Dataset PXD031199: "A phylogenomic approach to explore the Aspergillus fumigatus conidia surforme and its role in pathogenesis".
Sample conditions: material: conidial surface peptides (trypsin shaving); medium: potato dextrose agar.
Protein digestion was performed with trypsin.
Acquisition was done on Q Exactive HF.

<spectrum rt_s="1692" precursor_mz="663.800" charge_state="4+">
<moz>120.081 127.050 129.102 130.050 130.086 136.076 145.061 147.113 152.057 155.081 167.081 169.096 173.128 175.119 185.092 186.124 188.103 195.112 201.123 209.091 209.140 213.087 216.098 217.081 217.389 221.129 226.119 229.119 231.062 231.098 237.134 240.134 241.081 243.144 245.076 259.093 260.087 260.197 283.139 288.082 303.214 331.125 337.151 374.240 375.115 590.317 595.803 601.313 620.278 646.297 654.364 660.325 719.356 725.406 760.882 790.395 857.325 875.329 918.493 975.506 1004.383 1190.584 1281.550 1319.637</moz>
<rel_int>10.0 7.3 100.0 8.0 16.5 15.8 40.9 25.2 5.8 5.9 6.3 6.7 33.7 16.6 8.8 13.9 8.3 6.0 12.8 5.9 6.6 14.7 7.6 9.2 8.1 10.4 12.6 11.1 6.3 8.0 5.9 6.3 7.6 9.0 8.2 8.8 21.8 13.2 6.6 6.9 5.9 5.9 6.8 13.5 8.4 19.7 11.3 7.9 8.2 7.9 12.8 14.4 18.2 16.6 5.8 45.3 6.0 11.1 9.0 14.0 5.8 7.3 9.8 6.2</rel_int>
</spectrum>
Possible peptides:
1) SGDDENKEEETVETNGKAESENLK (almost certain)
Mods: none
Elemental formula: C105H170N30O50
Calculated monoisotopic mass: 2651.1682 Da
Matched intensity: 51%
Stretches of unproven order: S1-G2, E5-E8, E10-V12, T14-N15, S20-E21
Fragment assignments:
- 147.113: y1
- 260.197: y2
- 374.240: y3
- 590.317: y5
- 719.356: y6
- 790.395: y7
- 918.493: y8
- 975.506: y9
- 595.803: y11++
- 1319.637: y12
- 660.325: y12++
- 145.061: b2
- 260.087: b3
- 375.115: b4
- 875.329: b8
- 1004.383: b9
- 129.102: y1-H2O
- 130.086: y1-NH3
- 127.050: b2-H2O
- 857.325: b8-H2O
- 288.082: int GDD
- 331.125: int SEN